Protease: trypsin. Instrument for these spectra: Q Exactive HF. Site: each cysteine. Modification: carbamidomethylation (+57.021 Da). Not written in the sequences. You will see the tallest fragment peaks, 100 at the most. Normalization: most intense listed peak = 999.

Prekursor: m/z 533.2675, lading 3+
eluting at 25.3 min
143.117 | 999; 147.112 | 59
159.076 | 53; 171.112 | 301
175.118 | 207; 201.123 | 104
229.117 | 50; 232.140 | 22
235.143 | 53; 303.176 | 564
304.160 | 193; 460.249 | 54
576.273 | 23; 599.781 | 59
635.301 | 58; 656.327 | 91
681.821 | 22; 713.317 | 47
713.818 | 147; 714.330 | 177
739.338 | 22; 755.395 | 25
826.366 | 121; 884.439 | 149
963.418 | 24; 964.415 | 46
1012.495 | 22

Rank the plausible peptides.
VASAADAQEVCHAIR, probability 90%

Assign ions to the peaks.
a2+ (143.12) | int. AS (159.08) | b2+ (171.11) | y1+ (175.12) | int. EV-CO (201.12) | int. EV (229.12) | y10++ (599.78) | y11++ (635.30) | y5+ (656.33) | y6+ (755.40) | y7+ (884.44) | y8+ (1012.50)
Apparently also in the isolation window: GIM[Oxidation]TTIHSYTGDQR, 3+, precursor 532.59. Ions: y2+ (303.18) | y5+ (576.27) | y6+ (739.34) | y7+ (826.37) | y8+ (963.42)